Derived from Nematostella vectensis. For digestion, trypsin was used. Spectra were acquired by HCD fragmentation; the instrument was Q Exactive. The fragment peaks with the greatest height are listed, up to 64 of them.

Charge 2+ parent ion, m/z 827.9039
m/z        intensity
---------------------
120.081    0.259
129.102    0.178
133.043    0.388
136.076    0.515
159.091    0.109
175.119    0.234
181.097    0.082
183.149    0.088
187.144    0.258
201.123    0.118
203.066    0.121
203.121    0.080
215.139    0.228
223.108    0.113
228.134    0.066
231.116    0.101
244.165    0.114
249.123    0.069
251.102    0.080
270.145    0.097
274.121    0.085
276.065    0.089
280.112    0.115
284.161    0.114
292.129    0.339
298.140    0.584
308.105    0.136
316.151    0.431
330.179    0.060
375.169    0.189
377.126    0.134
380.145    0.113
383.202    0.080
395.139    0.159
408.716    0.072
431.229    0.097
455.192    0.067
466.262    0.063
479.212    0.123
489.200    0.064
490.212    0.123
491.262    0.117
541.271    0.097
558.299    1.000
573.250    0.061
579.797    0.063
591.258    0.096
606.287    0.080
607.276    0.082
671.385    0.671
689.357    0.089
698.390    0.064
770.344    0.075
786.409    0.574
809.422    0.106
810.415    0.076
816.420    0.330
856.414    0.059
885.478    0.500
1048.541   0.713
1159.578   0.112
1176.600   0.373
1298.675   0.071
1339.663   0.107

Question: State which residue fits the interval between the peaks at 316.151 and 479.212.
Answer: The observed gap, 163.061, agrees with the residue mass of tyrosine (Y), 163.063.

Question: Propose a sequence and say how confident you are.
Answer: DSLYQYVDIPNTAR 99%

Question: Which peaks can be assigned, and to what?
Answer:
y5: 558.299
y9: 1048.541
y6: 671.385
b3-18: 298.140
y7: 786.409
immonium Y: 136.076
y8: 885.478
b3: 316.151
y10: 1176.600
int YQ: 292.129
y1: 175.119
b4: 479.212
b2: 203.066
int SL: 201.123
y10-17: 1159.578
y11: 1339.663
y5-17: 541.271
b5: 607.276
int YQY: 455.192
y10-18^2: 579.797
y3-17: 330.179

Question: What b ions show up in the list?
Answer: b2, b3, b4 and b5.

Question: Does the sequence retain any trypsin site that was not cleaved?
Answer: Zero.